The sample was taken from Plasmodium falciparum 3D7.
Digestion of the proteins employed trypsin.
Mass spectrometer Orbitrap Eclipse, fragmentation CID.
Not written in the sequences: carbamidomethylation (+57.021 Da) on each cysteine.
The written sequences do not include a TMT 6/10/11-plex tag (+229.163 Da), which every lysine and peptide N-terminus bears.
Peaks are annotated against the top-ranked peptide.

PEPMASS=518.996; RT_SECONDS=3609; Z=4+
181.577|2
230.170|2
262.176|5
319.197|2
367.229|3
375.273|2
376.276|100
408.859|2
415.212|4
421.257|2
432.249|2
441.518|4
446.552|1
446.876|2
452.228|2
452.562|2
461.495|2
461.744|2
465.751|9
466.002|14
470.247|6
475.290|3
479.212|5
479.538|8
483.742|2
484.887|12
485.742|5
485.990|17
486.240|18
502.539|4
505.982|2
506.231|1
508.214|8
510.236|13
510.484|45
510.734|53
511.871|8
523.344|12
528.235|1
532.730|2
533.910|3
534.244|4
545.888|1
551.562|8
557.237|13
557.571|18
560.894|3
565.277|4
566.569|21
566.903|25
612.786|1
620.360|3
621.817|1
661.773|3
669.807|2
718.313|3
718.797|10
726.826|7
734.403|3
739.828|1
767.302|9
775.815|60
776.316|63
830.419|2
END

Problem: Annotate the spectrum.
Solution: 376.28 (y1+ +K), 523.34 (y2+ +F), 262.18 (y2++), 319.20 (y3++ +N), 367.23 (b1+ +H), 532.73 (b6++), 661.77 (b8++ +EE), 441.52 (b8+++), 718.80 (b9++ +N), 775.82 (b10++ +N), 566.57 (b11+++ +F), 620.36 (y3-NH3+), 734.40 (y4-NH3+), 565.28 (y7-NH3++), 621.82 (y8-NH3++), 415.21 (b5-H3PO4++), 483.74 (b6-H3PO4++), 612.79 (b8-H3PO4++), 669.81 (b9-H3PO4++), 726.83 (b10-H3PO4++), 767.30 (b10-NH3++), 230.17 (whole tag), 566.90 (b11+++ isotope), 776.32 (b10++ isotope)

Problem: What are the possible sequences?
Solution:
1. HIS(+79.97)S(+79.97)IHEENNFK [99%]

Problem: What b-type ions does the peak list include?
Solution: b1, b6, b8, b9, b10 and b11.

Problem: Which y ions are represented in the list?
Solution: y1, y2 and y3.

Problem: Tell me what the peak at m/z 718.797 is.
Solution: The peak at m/z 718.797 is assigned to b9++, which represents the first 9 residues (HISSIHEEN), charge 2+.